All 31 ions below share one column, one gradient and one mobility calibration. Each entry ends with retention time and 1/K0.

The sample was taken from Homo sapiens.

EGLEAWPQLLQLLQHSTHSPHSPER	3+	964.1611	84.1	1.132
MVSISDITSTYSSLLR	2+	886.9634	87.9	1.131
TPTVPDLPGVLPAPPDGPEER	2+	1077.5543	76.8	1.197
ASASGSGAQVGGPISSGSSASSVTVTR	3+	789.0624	36.4	0.886
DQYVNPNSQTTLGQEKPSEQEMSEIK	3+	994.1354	48.3	1.009
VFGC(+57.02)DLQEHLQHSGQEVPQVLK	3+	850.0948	63.1	1.013
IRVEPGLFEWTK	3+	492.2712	67.2	0.758
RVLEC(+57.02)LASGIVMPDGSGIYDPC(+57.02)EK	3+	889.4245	75.5	0.956
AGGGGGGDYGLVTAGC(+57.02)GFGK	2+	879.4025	51.5	1.058
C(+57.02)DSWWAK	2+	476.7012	34.8	0.814
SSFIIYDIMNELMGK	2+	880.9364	95.3	1.085
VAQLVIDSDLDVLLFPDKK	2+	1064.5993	87.2	1.320
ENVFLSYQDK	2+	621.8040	44.9	0.933
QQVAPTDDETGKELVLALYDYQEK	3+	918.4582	78.7	1.002
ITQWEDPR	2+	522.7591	23.2	0.859
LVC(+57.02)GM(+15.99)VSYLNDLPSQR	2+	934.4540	61.6	1.117
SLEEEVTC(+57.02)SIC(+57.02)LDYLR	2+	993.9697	82.7	1.172
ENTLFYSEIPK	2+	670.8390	61.4	0.968
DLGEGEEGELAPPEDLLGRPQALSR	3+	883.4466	73.9	0.973
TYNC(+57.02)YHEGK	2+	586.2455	5.9	0.896
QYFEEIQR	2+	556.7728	33.0	0.899
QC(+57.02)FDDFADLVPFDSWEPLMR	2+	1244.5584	94.7	1.323
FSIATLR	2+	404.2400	36.5	0.758
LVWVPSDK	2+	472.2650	41.3	0.807
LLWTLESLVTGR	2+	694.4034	88.6	0.989
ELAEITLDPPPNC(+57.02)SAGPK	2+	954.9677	58.2	1.106
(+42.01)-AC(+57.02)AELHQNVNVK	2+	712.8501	17.8	0.989
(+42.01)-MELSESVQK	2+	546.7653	47.4	0.870
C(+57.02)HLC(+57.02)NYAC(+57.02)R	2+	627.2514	9.2	0.926
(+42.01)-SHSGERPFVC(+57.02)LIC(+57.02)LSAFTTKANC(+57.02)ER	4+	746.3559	73.1	0.863
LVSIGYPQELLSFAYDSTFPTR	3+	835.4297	93.4	1.076